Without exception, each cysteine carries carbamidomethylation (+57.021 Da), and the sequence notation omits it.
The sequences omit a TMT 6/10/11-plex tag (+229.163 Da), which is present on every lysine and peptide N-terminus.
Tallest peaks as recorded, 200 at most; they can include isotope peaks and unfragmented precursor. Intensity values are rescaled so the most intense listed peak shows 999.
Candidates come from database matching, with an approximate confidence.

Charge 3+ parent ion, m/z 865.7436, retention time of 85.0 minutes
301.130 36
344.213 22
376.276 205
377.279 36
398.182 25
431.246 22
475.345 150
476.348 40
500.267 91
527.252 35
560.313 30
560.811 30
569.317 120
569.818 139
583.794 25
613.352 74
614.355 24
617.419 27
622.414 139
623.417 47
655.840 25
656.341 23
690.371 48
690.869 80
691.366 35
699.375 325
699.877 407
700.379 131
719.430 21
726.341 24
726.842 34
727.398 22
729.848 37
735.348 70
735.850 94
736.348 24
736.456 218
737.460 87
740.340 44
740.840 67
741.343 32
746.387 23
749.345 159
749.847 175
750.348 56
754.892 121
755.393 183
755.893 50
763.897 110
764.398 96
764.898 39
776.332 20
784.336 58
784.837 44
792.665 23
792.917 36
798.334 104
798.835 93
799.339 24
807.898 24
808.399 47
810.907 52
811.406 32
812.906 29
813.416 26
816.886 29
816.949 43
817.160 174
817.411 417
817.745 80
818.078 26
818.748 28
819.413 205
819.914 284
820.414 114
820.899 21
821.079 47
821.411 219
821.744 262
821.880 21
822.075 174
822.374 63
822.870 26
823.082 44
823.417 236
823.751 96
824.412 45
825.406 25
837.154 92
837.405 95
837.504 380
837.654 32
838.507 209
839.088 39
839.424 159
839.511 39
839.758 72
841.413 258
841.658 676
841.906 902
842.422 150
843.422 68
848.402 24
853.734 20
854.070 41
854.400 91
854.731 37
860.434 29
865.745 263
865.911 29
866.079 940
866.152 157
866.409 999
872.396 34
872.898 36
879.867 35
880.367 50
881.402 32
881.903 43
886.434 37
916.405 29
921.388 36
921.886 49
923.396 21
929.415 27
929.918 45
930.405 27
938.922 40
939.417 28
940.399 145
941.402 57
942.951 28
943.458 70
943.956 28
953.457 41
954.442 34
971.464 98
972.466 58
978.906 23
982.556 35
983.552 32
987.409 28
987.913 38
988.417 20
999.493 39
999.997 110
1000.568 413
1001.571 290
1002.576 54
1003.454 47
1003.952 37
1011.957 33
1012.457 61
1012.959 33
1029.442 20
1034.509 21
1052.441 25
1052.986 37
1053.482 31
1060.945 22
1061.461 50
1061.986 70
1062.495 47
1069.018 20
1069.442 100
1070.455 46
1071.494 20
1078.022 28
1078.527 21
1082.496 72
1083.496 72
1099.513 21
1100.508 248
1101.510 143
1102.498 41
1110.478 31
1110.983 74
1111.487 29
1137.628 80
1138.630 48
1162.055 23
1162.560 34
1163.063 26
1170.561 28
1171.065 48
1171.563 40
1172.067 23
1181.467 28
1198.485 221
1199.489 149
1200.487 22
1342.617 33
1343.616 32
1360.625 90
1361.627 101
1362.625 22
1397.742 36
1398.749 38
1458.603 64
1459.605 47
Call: NSS(+79.97)INDEEPYHYTNFVK - likely or NS(+79.97)SINDEEPYHYTNFVK - long shot
Positional isomers that this scan does not fully resolve.
Protein match: Uncharacterized protein (PF3D7_0822900, Q8IB63); Location: 560-576; Species: Plasmodium falciparum
Peak annotations under the best match:
m/z 1000.568: y6
m/z 699.877: y9++ isotope
m/z 837.504: y5
m/z 699.375: y9++
m/z 1001.571: y6 isotope
m/z 819.914: y11-H2O++ isotope
m/z 865.745: prec+++
m/z 1100.508: b8-H3PO4
m/z 1198.485: b8
m/z 736.456: y4
m/z 838.507: y5 isotope
m/z 376.276: y1
m/z 819.413: y11-H2O++
m/z 755.393: y10-H2O++ isotope
m/z 749.847: b11-H3PO4++ isotope
m/z 749.345: b11-H3PO4++
m/z 475.345: y2
m/z 1199.489: b8 isotope
m/z 940.399: b6
m/z 1101.510: b8-H3PO4 isotope
m/z 622.414: y3
m/z 569.818: y7++ isotope
m/z 700.379: y9++ 2nd isotope
m/z 754.892: y10-H2O++
m/z 569.317: y7++
m/z 820.414: y11-H2O++ 2nd isotope
m/z 763.897: y10++
m/z 798.334: b11++
m/z 1361.627: b10-H3PO4 isotope
m/z 1069.442: b7
m/z 971.464: b7-H3PO4
m/z 764.398: y10++ isotope
m/z 798.835: b11++ isotope
m/z 500.267: b3-H3PO4
m/z 1360.625: b10-H3PO4
m/z 737.460: y4 isotope
m/z 690.869: y9-NH3++
m/z 1137.628: y7
m/z 1110.983: b16++ isotope
m/z 613.352: b4-H3PO4
m/z 1458.603: b10
m/z 1012.457: b15-H3PO4++ isotope
m/z 972.466: b7-H3PO4 isotope
m/z 941.402: b6 isotope
m/z 750.348: b11-H3PO4++ 2nd isotope
m/z 1002.576: y6 2nd isotope
m/z 880.367: b12++ isotope
m/z 755.893: y10-H2O++ 2nd isotope
m/z 921.886: b13-H2O++ isotope
m/z 1138.630: y7 isotope
m/z 690.371: y9-H2O++
m/z 1459.605: b10 isotope
m/z 623.417: y3 isotope
m/z 881.903: b13-H3PO4++ isotope
m/z 476.348: y2 isotope
m/z 764.898: y10++ 2nd isotope
m/z 999.493: y14++
m/z 839.511: y5 2nd isotope
m/z 987.913: b14++ isotope
m/z 1398.749: y9 isotope
m/z 301.130: internal YH
m/z 377.279: y1 isotope
m/z 1397.742: y9
m/z 921.388: b13-H2O++
m/z 691.366: y9-NH3++ isotope
m/z 879.867: b12++
m/z 982.556: y6-H2O
m/z 1012.959: b15-H3PO4++ 2nd isotope
m/z 1011.957: b15-H3PO4++
m/z 983.552: y6-H2O isotope
m/z 881.402: b13-H3PO4++
m/z 1110.478: b16++
m/z 560.313: y7-H2O++
m/z 560.811: y7-H2O++ isotope
m/z 1111.487: b16++ 2nd isotope
m/z 942.951: y13++
m/z 987.409: b14++
m/z 1181.467: b8-NH3
m/z 398.182: internal PYH
m/z 1052.441: b15-NH3++
m/z 614.355: b4-H3PO4 isotope
m/z 799.339: b11++ 2nd isotope
m/z 978.906: b14-NH3++
m/z 727.398: b5-H3PO4
m/z 1060.945: b15++
m/z 1362.625: b10-H3PO4 2nd isotope
m/z 431.246: b2
m/z 344.213: b1
m/z 1200.487: b8 2nd isotope
m/z 719.430: y4-NH3
m/z 988.417: b14++ 2nd isotope
m/z 776.332: internal PYHYTN

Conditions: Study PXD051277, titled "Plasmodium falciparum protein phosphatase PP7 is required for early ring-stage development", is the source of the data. Biological source: Plasmodium falciparum 3D7. Recorded for this sample: strain: 3D7 DiCre PP7-HA:loxP; material: schizonts (saponin-lysed parasite pellet); medium: RPMI 1640 with Albumax II in human erythrocytes; extract: SMOAC phosphopeptide enrichment, basic reversed-phase fractionation; tmt channels: vehicle (DMSO) vs rapamycin-induced PP7 disruption, 5 each; fraction: fraction 4. Proteolytic enzyme: trypsin. Note that the data were acquired on Orbitrap Eclipse with CID fragmentation.